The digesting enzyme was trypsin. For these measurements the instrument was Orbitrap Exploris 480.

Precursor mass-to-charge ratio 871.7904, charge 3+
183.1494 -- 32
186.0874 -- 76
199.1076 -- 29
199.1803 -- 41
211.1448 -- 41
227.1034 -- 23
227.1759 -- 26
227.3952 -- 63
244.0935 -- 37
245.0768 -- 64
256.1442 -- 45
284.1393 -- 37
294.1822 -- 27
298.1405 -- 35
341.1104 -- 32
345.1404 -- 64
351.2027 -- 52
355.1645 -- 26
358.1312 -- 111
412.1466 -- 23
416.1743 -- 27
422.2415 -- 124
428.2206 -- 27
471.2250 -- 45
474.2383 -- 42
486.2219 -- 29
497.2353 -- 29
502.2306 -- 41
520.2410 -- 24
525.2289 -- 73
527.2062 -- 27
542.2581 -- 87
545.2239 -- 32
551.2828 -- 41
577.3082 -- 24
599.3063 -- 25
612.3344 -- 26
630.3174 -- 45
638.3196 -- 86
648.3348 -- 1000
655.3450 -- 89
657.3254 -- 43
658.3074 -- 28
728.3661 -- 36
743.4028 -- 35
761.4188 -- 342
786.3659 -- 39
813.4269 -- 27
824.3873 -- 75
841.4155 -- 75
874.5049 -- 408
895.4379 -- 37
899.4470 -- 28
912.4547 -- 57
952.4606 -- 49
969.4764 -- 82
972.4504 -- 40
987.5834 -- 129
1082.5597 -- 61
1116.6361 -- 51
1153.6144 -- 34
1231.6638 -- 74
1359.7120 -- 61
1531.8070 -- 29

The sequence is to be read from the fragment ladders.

The precursor has m/z 871.7904 and charge 3+, which gives a neutral mass of 2612.349 Da.

y ladder (C-terminus first), start = water + proton (19.018):
y2 294.1822: +275.1644 = possibly F + K
y3 351.2027: +57.0205 = G
y4 422.2415: +71.0388 = A
y5 551.2828: +129.0413 = E
y6 648.3348: +97.0520 = P
y7 761.4188: +113.0840 = L/I
y8 874.5049: +113.0861 = L/I
y9 987.5834: +113.0785 = L/I
y10 1116.6361: +129.0527 = E
y11 1231.6638: +115.0277 = D
y? 1359.7120: +128.0482 = possibly Q, or A + G
y? 1531.8070: +172.0950 = possibly A + T
End of the y ladder to MH+: 1081.55 = unidentified residues

b ladder as read from the N-terminus, with a proton (1.007) as the base:
b2 186.0874: +185.0801 = possibly A + N, or G + Q
b4 358.1312: +172.0438 = possibly D + G
b5 471.2250: +113.0938 = L/I
b6 542.2581: +71.0331 = A
b7 655.3450: +113.0869 = L/I
b8 841.4155: +186.0705 = W
b9 912.4547: +71.0392 = A
b10 969.4764: +57.0217 = G
b11 1082.5597: +113.0833 = L/I
b12 1153.6144: +71.0547 = A

From b 1153.6144, y 1359.7120 and the neutral mass: 101.04 = T

Combined: [185.0801][172.0438]LALWAGLAT[128.0482]DELLLPEAG[275.1644]. These steps give only the mass of each gap. L is written for L/I.

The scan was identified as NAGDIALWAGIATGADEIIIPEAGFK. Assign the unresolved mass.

185.0801 = NA (calculated 185.080)
172.0438 = GD (calculated 172.048)
128.0482 = GA (calculated 128.059)
275.1644 = FK (calculated 275.163)
Total: 2612.349 Da calculated, 2612.349 Da from the precursor.

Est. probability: 99%
Assigned peaks:
- IP-CO internal, 183.1494
- b2, 186.0874
- PE-CO internal, 199.1076
- II-CO internal, 199.1803
- IP internal, 211.1448
- PE internal, 227.1034
- II internal, 227.1759
- AGD internal, 244.0935
- DE internal, 245.0768
- y2, 294.1822
- PEA internal, 298.1405
- b4-NH3, 341.1104
- TGAD internal, 345.1404
- y3, 351.2027
- PEAG internal, 355.1645
- b4, 358.1312
- y4, 422.2415
- b5, 471.2250
- PEAGF internal, 502.2306
- b6-NH3, 525.2289
- b6, 542.2581
- y5, 551.2828
- y6-H2O, 630.3174
- b7-NH3, 638.3196
- y6, 648.3348
- b7, 655.3450
- y7-H2O, 743.4028
- y7, 761.4188
- a8, 813.4269
- b8-NH3, 824.3873
- b8, 841.4155
- y8, 874.5049
- b9-NH3, 895.4379
- b9, 912.4547
- b10-NH3, 952.4606
- b10, 969.4764
- y9, 987.5834
- b11, 1082.5597
- y10, 1116.6361
- b12, 1153.6144
- y11, 1231.6638
- y13, 1359.7120
- y15, 1531.8070